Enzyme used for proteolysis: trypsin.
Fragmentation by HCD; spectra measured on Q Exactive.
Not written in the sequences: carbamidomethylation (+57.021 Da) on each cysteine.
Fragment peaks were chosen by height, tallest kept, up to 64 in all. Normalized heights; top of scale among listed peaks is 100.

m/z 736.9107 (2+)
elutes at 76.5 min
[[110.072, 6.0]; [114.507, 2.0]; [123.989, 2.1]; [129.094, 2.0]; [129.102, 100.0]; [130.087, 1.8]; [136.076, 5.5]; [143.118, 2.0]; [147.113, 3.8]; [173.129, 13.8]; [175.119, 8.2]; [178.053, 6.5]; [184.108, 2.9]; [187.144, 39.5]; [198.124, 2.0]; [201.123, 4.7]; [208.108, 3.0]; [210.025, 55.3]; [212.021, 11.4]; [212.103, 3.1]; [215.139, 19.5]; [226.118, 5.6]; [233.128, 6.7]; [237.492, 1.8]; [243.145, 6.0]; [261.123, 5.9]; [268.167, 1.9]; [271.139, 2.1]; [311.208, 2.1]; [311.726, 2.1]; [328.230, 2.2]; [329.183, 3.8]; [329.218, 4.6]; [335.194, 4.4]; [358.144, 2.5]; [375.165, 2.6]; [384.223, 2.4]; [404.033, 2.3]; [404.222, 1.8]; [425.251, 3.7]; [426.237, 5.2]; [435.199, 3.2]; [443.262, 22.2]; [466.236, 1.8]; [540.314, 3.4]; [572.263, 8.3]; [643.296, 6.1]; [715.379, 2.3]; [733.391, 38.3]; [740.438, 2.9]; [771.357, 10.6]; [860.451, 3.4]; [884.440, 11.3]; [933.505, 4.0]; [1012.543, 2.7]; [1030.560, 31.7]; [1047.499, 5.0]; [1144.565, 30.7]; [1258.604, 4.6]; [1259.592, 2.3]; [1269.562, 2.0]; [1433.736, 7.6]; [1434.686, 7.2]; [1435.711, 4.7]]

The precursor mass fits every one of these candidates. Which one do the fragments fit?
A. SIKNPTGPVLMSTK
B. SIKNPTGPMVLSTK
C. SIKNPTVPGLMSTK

Answer: C (SIKNPTVPGLMSTK). Matching the b and y ions to the spectrum gives 9 for A, 8 for B and 11 for C.

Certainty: 0.99
Ion assignments: 129.10 [y1-H2O], 130.09 [y1-NH3], 147.11 [y1], 173.13 [a2], 201.12 [b2], 268.17 [internal-PGL], 311.21 [b3-H2O], 329.22 [b3], 335.19 [y3], 425.25 [b4-H2O], 426.24 [b4-NH3], 443.26 [b4], 466.24 [y4], 540.31 [b5], 715.38 [y7-H2O], 733.39 [y7], 740.44 [b7], 933.51 [y9], 1012.54 [y10-H2O], 1030.56 [y10]
Likely interfering peptide: TLNPYLQAHMER (2+, m/z 736.87): 175.12 [y1], 215.14 [b2], 329.18 [b3], 435.20 [y3], 572.26 [y4], 643.30 [y5], 771.36 [y6], 884.44 [y7], 1047.50 [y8], 1144.57 [y9], 1258.60 [y10]